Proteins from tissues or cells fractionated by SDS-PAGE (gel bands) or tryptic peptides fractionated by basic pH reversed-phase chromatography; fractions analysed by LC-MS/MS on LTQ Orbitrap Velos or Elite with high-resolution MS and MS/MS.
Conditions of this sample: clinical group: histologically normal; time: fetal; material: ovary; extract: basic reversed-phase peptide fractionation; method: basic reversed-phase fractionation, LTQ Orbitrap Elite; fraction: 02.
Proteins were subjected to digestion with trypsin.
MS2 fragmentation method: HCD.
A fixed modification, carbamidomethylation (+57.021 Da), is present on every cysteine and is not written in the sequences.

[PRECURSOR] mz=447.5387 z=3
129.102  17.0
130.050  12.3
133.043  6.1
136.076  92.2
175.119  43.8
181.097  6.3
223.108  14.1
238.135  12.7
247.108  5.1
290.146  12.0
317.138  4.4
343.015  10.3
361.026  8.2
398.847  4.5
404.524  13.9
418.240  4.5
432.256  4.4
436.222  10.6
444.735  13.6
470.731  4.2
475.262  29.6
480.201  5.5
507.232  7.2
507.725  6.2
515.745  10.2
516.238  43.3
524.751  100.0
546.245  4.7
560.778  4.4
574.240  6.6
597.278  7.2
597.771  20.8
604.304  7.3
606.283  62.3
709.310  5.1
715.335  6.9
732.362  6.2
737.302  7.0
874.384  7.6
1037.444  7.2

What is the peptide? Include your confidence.
(ac)-SYCRQEGKDR, 99%

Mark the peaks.
175.119	y1+
290.146	y2+
418.240	y3+
475.262	y4+
238.135	y4++
604.304	y5+
732.362	y6+
444.735	y7++
524.751	y8++
606.283	y9++
404.524	y9+++
130.050	b1+
737.302	b5+
715.335	y6-NH3+
436.222	y7-NH3++
515.745	y8-H2O++
516.238	y8-NH3++
597.278	y9-H2O++
597.771	y9-NH3++
709.310	a5+
317.138	internal CR
480.201	internal YCR
574.240	internal CRQE
133.043	Imm-C(cam)
136.076	Imm-Y